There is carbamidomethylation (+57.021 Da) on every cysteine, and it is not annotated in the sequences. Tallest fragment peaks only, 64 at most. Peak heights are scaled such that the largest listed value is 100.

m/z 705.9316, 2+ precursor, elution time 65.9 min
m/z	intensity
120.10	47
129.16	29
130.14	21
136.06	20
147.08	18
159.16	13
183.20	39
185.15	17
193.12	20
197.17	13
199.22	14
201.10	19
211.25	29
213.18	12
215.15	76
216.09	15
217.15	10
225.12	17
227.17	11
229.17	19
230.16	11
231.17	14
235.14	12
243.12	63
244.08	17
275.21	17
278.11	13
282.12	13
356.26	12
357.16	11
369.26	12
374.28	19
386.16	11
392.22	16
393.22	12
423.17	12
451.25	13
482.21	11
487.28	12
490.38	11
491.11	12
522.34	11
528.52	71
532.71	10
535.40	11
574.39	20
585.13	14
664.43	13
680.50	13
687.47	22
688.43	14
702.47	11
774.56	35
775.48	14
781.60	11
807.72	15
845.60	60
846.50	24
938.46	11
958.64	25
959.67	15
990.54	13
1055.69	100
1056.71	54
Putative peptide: EILPLASLSIVGAK
Reliability: secure, 99%
Share of listed intensity explained: 52%
Backbone bonds with an ion: 11 of 13
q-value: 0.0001
Protein's organism: Exaiptasia diaphana
Measured neutral mass: 1409.849 Da
Residues whose order the peaks leave open: E1-I2, G12-A13
Ions assigned: y1-H2O 129.16, y1 147.08, a2 215.15, b2-H2O 225.12, b2 243.12, y3 275.21, b3 356.26, y4 374.28, y5 487.28, y11++ 528.52, y6 574.39, y12++ 585.13, y7 687.47, y8 774.56, y8 iso1 775.48, y9 845.60, y9 iso1 846.50, y10 958.64, y10 iso1 959.67, y11 1055.69, y11 iso1 1056.71

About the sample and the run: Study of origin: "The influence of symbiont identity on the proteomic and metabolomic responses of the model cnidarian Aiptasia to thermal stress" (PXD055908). The sample under study is from Exaiptasia diaphana. Host fraction separated from symbionts by centrifugation, freeze-dried; proteins from metabolite-extraction pellet by filter-aided prep (SDC, reduction, alkylation, trypsin), C18 desalting; nanoLC C18 gradient, Orbitrap Fusion Lumos DDA top-20 HCD, ion-trap MS2. Sample details: material: host tissue fraction (symbionts removed). Proteins were cut into peptides with trypsin. Instrument: Orbitrap Fusion Lumos (fragmentation by HCD). Low-resolution MS/MS; allow 0.5 m/z on fragment masses.